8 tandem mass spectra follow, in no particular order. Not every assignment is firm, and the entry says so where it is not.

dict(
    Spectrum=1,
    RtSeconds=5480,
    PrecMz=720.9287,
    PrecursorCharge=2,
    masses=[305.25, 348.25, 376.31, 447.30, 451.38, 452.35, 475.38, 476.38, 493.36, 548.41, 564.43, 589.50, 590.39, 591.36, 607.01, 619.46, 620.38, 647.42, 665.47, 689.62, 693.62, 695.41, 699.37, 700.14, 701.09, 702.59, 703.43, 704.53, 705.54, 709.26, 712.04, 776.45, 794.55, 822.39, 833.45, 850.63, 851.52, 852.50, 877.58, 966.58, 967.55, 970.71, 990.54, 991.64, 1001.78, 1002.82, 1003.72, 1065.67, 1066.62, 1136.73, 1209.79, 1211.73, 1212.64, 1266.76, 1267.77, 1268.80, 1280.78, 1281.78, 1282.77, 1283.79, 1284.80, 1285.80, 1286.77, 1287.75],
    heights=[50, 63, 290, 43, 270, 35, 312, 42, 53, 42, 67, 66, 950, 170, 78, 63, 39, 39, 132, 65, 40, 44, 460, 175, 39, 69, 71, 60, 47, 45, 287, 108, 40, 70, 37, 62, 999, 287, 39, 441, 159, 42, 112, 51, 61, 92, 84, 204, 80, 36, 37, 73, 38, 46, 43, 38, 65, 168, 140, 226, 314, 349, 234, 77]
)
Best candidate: [+304.2071]-AVN[+0.9840]GETLK[+304.2071]
Confidence: near certain, 99%
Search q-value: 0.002
Precursor neutral mass: 1439.843 Da
Marked peaks: 348.25 (a1); 376.31 (b1); 447.30 (a2); 451.38 (y1); 452.35 (y1 isotope); 475.38 (b2); 476.38 (b2 isotope); 564.43 (y2); 590.39 (b3); 591.36 (b3 isotope); 619.46 (a4); 647.42 (b4); 665.47 (y3); 712.04 (prec-H2O^2+); 776.45 (b5); 794.55 (y4); 833.45 (y5-H2O); 851.52 (y5); 852.50 (y5 isotope); 877.58 (b6); 966.58 (y6); 967.55 (y6 isotope); 990.54 (b7); 991.64 (b7 isotope); 1065.67 (y7); 1066.62 (y7 isotope)

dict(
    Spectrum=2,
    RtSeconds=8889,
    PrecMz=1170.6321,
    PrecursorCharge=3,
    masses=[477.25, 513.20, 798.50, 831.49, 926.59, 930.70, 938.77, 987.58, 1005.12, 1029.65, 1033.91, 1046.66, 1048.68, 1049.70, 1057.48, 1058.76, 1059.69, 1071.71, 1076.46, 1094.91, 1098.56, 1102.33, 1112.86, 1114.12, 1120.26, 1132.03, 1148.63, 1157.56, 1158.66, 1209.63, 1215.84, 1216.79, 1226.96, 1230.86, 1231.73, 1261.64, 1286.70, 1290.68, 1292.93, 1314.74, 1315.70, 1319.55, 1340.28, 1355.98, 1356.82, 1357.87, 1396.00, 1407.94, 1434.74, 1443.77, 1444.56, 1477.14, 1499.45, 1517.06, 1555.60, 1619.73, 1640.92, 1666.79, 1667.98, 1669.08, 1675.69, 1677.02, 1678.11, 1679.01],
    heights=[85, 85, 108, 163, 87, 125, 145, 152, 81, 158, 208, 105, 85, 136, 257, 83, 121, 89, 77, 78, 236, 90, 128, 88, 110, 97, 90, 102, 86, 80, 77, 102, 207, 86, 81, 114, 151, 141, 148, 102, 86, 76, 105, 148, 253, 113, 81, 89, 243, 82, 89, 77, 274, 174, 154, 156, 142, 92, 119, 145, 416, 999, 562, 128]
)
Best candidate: [+304.2071]-GDLLQVVQEAFEK[+304.2071]EQ[+0.9840]EMQGVELQPR
Confidence: toss-up, 50%
Close rivals: [+304.2071]-GDLLQVVQ[+0.9840]EAFEK[+304.2071]EQEMQGVELQPR - long shot, 15%
Precursor neutral mass: 3508.874 Da
Marked peaks (best match): 477.25 (b2); 513.20 (y4); 798.50 (y7); 831.49 (b5); 926.59 (y8); 1029.65 (b7); 1033.91 (b13^2+); 1057.48 (y9); 1098.56 (b14^2+); 1112.86 (y16^2+); 1157.56 (b8); 1158.66 (b8 isotope); 1286.70 (b9); 1290.68 (y19^2+); 1292.93 (b17^2+); 1340.28 (y20^2+); 1356.82 (b18^2+); 1434.74 (b20^2+); 1444.56 (y12); 1499.45 (b21^2+); 1619.73 (b23^2+)

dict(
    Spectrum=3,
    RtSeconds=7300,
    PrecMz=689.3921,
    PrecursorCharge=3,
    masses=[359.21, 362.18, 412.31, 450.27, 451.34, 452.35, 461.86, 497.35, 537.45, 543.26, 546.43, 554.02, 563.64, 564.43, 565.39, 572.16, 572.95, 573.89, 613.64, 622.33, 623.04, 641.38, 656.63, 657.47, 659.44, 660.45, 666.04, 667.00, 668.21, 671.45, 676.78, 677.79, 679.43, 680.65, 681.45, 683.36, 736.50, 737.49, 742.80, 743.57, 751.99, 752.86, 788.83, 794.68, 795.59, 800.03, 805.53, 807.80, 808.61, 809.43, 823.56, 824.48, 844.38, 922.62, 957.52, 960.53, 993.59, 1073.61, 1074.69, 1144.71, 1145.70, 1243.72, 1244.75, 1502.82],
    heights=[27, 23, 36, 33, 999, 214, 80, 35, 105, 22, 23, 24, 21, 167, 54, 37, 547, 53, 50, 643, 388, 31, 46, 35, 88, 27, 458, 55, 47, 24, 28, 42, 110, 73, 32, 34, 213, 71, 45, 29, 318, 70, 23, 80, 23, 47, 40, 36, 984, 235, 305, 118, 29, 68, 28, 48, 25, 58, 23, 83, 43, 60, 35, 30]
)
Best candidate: [+304.2071]-GPSLQ[+0.9840]GDLAVSGDIK[+304.2071]
Confidence: very likely, 95%
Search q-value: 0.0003
Precursor neutral mass: 2065.154 Da
Marked peaks: 362.18 (b1); 412.31 (y5^2+); 451.34 (y1); 452.35 (y1 isotope); 461.86 (y6^2+); 497.35 (y7^2+); 537.45 (b8^2+); 554.02 (y8^2+); 564.43 (y2); 565.39 (y2 isotope); 572.95 (b9^2+); 622.33 (b10^2+); 641.38 (b4-H2O); 659.44 (b4); 660.45 (b4 isotope); 666.04 (b11^2+); 679.43 (y3); 736.50 (y4); 737.49 (y4 isotope); 751.99 (b13^2+); 805.53 (y5-H2O); 808.61 (b14^2+); 823.56 (y5); 824.48 (y5 isotope); 922.62 (y6); 960.53 (b7); 993.59 (y7); 1073.61 (b8); 1074.69 (b8 isotope); 1144.71 (b9); 1145.70 (b9 isotope); 1243.72 (b10); 1244.75 (b10 isotope); 1502.82 (b13)

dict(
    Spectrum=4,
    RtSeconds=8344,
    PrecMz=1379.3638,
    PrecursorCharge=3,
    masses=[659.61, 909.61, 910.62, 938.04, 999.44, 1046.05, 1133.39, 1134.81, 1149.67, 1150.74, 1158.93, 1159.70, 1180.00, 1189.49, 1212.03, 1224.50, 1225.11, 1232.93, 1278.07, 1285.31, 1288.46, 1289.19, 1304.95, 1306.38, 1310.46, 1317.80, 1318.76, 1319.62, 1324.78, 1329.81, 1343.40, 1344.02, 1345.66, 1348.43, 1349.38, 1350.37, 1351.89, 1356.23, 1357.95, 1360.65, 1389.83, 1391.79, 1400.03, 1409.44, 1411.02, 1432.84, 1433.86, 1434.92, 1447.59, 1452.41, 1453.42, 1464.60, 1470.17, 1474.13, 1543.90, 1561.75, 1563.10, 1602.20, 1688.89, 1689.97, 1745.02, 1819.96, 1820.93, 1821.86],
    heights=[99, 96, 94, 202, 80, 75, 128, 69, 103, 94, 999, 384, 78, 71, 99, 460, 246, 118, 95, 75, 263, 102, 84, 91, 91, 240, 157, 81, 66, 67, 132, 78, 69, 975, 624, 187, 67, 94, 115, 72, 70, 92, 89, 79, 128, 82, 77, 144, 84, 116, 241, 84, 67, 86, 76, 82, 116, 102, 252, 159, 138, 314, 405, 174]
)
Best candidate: [+304.2071]-EVDPSTGELQSLQMPESEGPSSLDPSQ[+0.9840]EGPTGLK[+304.2071]
Confidence: likely, 70%
Precursor neutral mass: 4135.070 Da
Marked peaks: 909.61 (y15^2+); 938.04 (y16^2+); 1046.05 (y18^2+); 1134.81 (y8); 1158.93 (y20^2+); 1224.50 (y21^2+); 1343.40 (b23-H2O^2+); 1345.66 (y23^2+); 1360.65 (b10); 1447.59 (b11); 1543.90 (b12-NH3); 1602.20 (y28^2+); 1688.89 (b13); 1689.97 (b13 isotope); 1745.02 (y31^2+); 1819.96 (b14); 1820.93 (b14 isotope)

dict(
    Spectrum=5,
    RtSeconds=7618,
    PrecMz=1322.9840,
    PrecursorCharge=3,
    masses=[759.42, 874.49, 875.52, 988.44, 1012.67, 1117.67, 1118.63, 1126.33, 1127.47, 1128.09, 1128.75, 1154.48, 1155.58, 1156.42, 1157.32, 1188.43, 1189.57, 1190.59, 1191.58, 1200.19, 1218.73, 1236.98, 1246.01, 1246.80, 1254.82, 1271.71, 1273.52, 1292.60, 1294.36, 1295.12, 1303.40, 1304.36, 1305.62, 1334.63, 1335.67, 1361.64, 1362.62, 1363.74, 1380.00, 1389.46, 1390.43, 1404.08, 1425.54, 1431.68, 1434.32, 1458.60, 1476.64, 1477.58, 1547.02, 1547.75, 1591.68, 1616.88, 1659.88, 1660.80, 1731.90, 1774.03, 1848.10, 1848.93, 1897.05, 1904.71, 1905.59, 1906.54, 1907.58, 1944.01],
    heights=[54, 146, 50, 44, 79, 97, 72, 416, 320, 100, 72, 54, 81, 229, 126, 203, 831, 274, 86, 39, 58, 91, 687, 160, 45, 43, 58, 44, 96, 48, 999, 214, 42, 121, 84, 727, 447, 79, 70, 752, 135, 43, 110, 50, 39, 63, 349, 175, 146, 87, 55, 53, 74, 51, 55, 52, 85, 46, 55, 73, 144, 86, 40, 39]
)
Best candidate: [+304.2071]-VQVQDNEGC[+57.0215]PVEALVK[+304.2071]DNGN[+0.9840]GTYSC[+57.0215]SYVPR isolated at M+2
Confidence: likely, 80%
Precursor neutral mass: 3965.930 Da (M+2 peak)
Marked peaks: 759.42 (b4); 874.49 (b5); 875.52 (b5 isotope); 988.44 (b6); 1117.67 (b7); 1118.63 (b7 isotope); 1188.43 (b16^2+); 1189.57 (y10); 1190.59 (y10 isotope); 1236.98 (b17-H2O^2+ or b17-NH3^2+); 1246.01 (b17^2+); 1334.63 (b9); 1335.67 (b9 isotope); 1361.64 (y12); 1362.62 (y12 isotope); 1431.68 (b10); 1659.88 (b12); 1660.80 (b12 isotope)

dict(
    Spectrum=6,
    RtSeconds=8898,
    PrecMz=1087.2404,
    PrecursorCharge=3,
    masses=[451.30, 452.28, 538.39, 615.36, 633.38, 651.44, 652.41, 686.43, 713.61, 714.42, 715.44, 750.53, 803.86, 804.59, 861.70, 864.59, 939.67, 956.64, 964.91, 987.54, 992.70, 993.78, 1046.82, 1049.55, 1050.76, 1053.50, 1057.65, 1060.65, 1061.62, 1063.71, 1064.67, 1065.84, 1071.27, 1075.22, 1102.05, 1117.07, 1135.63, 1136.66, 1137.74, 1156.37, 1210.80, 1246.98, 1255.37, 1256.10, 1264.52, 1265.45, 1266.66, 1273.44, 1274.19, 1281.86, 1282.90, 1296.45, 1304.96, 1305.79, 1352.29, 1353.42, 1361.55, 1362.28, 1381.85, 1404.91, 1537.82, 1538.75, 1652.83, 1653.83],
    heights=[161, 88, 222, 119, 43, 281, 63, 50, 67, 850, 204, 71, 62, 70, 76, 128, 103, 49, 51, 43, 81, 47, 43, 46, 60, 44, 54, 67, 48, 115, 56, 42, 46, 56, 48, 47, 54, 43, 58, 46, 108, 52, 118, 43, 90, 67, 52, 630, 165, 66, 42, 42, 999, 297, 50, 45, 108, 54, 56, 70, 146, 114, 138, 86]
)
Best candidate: [+304.2071]-FYVPPTQEDGVDPVEAFAQNVLSK[+304.2071] isolated at M+1
Confidence: very likely, 85%
Precursor neutral mass: 3258.699 Da (M+1 peak)
Marked peaks: 451.30 (y1); 538.39 (y2); 615.36 (b2); 633.38 (y3-H2O); 651.44 (y3); 652.41 (y3 isotope); 686.43 (a3); 714.42 (b3); 715.44 (b3 isotope); 750.53 (y4); 861.70 (y13^2+); 864.59 (y5); 939.67 (y15^2+); 992.70 (y6); 993.78 (y6 isotope); 1063.71 (y7); 1064.67 (y7 isotope); 1137.74 (b7); 1210.80 (y8); 1255.37 (b20^2+); 1273.44 (y21^2+); 1281.86 (y9); 1282.90 (y9 isotope); 1304.96 (b21^2+); 1352.29 (b22-H2O^2+); 1361.55 (b22^2+); 1381.85 (b9); 1537.82 (b11); 1538.75 (b11 isotope); 1652.83 (b12); 1653.83 (b12 isotope)

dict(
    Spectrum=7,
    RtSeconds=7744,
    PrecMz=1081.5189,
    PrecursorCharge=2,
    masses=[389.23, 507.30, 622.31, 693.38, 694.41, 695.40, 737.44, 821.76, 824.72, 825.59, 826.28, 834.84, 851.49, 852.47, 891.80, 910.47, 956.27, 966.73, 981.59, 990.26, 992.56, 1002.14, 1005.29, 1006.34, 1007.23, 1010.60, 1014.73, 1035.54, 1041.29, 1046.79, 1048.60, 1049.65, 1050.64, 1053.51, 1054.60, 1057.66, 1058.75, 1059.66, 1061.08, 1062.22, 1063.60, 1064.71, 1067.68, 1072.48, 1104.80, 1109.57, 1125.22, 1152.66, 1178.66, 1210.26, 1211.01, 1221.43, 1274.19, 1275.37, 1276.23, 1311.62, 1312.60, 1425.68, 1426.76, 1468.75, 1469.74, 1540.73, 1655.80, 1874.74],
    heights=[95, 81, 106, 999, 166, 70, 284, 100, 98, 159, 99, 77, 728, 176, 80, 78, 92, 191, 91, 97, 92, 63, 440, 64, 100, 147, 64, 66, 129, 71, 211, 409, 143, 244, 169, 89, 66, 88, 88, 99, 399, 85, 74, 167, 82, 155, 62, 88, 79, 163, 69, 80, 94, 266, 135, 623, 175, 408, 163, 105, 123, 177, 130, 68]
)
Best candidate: [+304.2071]-SDDDSWVSN[+0.9840]GTYLELR
Confidence: near certain, 98%
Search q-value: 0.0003
Precursor neutral mass: 2161.023 Da
Marked peaks: 507.30 (b2); 622.31 (b3); 693.38 (y5); 694.41 (y5 isotope); 737.44 (b4); 851.49 (y7); 852.47 (y7 isotope); 966.73 (y8); 992.56 (b6-H2O); 1010.60 (b6); 1035.54 (y9-H2O); 1053.51 (y9); 1054.60 (y9 isotope); 1072.48 (prec-H2O^2+); 1109.57 (b7); 1152.66 (y10); 1178.66 (b8-H2O); 1311.62 (b9); 1312.60 (b9 isotope); 1425.68 (y12); 1426.76 (y12 isotope); 1469.74 (b11); 1540.73 (y13); 1655.80 (y14); 1874.74 (b14)

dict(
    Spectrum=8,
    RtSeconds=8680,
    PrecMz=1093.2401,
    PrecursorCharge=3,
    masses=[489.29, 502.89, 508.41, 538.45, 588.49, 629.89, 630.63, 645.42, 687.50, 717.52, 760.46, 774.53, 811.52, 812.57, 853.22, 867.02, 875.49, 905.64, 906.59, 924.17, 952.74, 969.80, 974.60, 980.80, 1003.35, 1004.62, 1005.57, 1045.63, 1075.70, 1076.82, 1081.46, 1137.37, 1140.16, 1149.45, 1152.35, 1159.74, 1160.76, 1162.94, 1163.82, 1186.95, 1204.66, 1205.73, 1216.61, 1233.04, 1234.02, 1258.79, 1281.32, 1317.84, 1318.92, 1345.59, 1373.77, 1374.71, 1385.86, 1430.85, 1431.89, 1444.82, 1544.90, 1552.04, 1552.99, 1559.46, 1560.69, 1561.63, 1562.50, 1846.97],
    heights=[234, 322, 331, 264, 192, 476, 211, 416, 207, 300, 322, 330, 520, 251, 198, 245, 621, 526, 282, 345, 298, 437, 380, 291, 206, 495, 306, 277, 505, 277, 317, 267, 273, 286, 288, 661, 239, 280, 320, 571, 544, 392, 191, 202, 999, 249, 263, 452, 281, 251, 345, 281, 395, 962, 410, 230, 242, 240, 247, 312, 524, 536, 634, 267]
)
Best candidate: [+304.2071]-LAVEGMVAELINC[+57.0215]QADVNAVDDHGK[+304.2071] isolated at M+1
Confidence: toss-up, 40%
Close rivals: [+304.2071]-LAVEGMVAELIN[+0.9840]C[+57.0215]QADVNAVDDHGK[+304.2071] - toss-up, 40%; [+304.2071]-LAVEGMVAELINC[+57.0215]Q[+0.9840]ADVNAVDDHGK[+304.2071] - long shot, 20%
Precursor neutral mass: 3276.698 Da (M+1 peak)
Marked peaks (best match): 489.29 (b2); 508.41 (y2); 538.45 (b8^2+); 588.49 (b3); 629.89 (y9^2+); 645.42 (y3); 687.50 (y10^2+); 717.52 (b4); 760.46 (y4); 774.53 (b5); 853.22 (b13^2+); 867.02 (y13^2+); 875.49 (y5); 905.64 (b6); 906.59 (b6 isotope); 924.17 (y14^2+); 952.74 (b15^2+); 974.60 (y6); 980.80 (y15^2+); 1004.62 (b7); 1005.57 (b7 isotope); 1045.63 (y7); 1075.70 (b8); 1076.82 (b8 isotope); 1137.37 (y18^2+); 1152.35 (b19^2+); 1159.74 (y8); 1160.76 (y8 isotope); 1186.95 (y19^2+); 1204.66 (b9); 1205.73 (b9 isotope); 1258.79 (y9); 1317.84 (b10); 1318.92 (b10 isotope); 1345.59 (y22^2+); 1373.77 (y10); 1374.71 (y10 isotope); 1430.85 (b11); 1431.89 (b11 isotope); 1444.82 (y11); 1544.90 (b12); 1846.97 (y14)

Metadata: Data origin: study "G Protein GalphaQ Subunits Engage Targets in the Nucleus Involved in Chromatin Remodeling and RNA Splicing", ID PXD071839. Source organism: Homo sapiens. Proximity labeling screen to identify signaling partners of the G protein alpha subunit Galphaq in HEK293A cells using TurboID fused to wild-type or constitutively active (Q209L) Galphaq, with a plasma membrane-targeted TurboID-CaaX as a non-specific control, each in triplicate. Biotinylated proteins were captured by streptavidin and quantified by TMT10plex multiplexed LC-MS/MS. Conditions of this sample: strain: HEK293A; material: cells; extract: streptavidin pulldown of biotinylated proteins; multiplexed conditions: Galphaq(Q209L)-TurboID, Galphaq(wild type)-TurboID, TurboID-CaaX control. Digested with trypsin. Acquired on Orbitrap Fusion with CID. Low-resolution MS/MS; allow 0.5 m/z on fragment masses.